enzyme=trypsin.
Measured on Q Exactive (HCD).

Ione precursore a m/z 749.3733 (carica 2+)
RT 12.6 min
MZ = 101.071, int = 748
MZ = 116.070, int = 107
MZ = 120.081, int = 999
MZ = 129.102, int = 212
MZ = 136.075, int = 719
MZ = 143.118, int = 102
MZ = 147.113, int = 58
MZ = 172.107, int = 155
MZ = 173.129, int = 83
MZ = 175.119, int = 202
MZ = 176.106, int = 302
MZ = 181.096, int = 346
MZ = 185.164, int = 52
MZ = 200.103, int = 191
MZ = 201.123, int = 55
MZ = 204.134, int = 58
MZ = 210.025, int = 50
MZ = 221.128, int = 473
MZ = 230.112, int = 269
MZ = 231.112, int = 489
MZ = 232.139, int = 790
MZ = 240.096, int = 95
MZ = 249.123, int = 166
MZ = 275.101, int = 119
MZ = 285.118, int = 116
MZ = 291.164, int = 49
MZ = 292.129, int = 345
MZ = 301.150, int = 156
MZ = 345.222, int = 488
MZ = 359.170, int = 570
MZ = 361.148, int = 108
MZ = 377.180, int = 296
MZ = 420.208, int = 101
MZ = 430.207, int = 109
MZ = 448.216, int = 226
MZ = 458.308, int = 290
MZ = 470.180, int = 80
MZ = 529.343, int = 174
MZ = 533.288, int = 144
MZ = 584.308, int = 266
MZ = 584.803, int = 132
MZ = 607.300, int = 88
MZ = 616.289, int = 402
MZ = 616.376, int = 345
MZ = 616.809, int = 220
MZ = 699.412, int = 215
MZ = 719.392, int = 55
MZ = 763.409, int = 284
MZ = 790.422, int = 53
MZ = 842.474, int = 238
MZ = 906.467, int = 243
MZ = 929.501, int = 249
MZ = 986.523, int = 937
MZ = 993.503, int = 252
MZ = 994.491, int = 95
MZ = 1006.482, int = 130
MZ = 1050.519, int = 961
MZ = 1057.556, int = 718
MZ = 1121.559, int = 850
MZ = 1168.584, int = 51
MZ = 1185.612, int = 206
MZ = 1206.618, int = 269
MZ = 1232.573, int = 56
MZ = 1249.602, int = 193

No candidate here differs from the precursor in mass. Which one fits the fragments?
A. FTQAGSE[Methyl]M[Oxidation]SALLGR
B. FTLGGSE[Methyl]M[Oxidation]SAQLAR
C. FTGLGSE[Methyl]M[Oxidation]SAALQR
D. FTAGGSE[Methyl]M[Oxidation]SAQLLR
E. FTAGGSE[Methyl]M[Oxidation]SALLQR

A, that is, FTQAGSE[Methyl]M[Oxidation]SALLGR.

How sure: fairly confident, 90%
Peak assignments:
101.07,imm(Q)
120.08,imm(F)
172.11,internal QA-28
175.12,y1
200.10,internal QA
221.13,a2
230.11,internal TQ
231.11,b2-18
232.14,y2
249.12,b2
301.15,internal TQA
345.22,y3
359.17,b3-18
377.18,b3
430.21,b4-18
448.22,b4
458.31,y4
529.34,y5
616.38,y6
699.41,y7-64
763.41,y7
842.47,y8-64
906.47,y8
929.50,y9-64
986.52,y10-64
993.50,y9
1050.52,y10
1057.56,y11-64
1121.56,y11
1185.61,y12-64